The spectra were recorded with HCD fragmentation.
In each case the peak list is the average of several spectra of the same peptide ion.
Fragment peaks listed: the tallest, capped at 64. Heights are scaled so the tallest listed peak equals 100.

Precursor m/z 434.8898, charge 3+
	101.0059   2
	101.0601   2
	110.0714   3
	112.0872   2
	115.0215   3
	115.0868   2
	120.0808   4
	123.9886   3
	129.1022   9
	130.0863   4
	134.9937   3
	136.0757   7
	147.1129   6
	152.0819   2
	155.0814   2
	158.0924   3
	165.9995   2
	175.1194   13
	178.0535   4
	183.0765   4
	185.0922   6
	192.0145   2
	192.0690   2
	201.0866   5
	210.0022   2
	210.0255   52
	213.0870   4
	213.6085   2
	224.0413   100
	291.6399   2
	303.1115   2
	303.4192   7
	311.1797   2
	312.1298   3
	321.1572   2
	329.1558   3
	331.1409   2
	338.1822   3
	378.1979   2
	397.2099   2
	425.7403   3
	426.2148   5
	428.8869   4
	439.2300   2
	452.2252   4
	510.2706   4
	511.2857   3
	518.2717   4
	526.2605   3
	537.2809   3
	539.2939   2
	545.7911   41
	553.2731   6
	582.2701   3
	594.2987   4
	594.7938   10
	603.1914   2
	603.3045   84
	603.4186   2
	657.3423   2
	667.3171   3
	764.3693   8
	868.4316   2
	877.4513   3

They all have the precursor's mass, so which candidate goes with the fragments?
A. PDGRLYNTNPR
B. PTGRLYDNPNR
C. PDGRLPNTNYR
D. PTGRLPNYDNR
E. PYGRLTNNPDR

The peptide is PDGRLPNTNYR (C).

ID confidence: 0.99
Fragment ions:
imm. R-NH3 112.0872
imm. Y 136.0757
y1-NH3 158.0924
y1 175.1194
a2 185.0922
b2 213.0870
b4++ 213.6085
y2-NH3 321.1572
internal-DGR 329.1558
y2 338.1822
parent-H2O+++ 428.8869
y7++ 439.2300
y3 452.2252
y9-NH3++ 537.2809
b5 539.2939
y9++ 545.7911
y4 553.2731
y10-H2O++ 594.2987
y10-NH3++ 594.7938
y10++ 603.3045
y5 667.3171
y6 764.3693
y7 877.4513